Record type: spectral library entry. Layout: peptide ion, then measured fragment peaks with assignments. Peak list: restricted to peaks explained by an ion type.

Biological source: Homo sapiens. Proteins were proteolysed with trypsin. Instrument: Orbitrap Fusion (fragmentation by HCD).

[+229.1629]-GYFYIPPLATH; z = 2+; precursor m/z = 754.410
{873.4694, 40} <b5+>,
{845.4755, 16} <a5+>,
{760.3858, 100} <b4+>,
{732.3908, 29} <a4+>,
{635.3481, 12} <y6+>,
{617.3364, 2} <y6-H2O+>,
{597.3218, 49} <b3+>,
{569.3282, 11} <a3+>,
{538.3002, 4} <y5+>,
{480.2798, 6} <int. PPLAT>,
{450.2544, 18} <b2+>,
{422.2592, 6} <a2+>,
{379.2339, 15} <int. PPLA>,
{328.1599, 9} <y3+>,
{310.1498, 3} <y3-H2O+>,
{308.1968, 10} <int. IPP>,
{287.1901, 7} <b1+>,
{282.1791, 4} <int. PLA>,
{257.1241, 22} <y2+>,
{239.1133, 13} <y2-H2O+>,
{230.1696, 20} <cleaved tag>,
{211.1439, 5} <int. IP>,
{195.1128, 4} <int. PP>,
{183.1486, 5} <int. IP-CO>,
{167.1171, 3} <int. PP-CO>,
{156.0764, 81} <y1+>,
{136.0754, 16} <Y immonium>,
{120.0806, 8} <F immonium>
Estimated confidence: almost certain, 99%

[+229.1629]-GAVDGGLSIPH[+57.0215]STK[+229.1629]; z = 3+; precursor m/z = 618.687
{886.4806, 31} <b8+>,
{868.4702, 18} <b8-H2O+>,
{858.4911, 8} <a8+>,
{855.4875, 42} <y5+>,
{799.4494, 17} <b7+>,
{771.4584, 9} <a7+>,
{758.4272, 10} <y4+>,
{686.3654, 33} <b6+>,
{572.3225, 21} <b4+>,
{564.3551, 15} <y3+>,
{457.2944, 8} <b3+>,
{428.2469, 100} <y5++>,
{379.7198, 21} <y4++>,
{376.2747, 38} <y1+>,
{358.2274, 9} <b2+>,
{292.1396, 11} <int. PH[+57.0215]>,
{230.1698, 88} <cleaved tag>
Estimated confidence: highly likely, 90%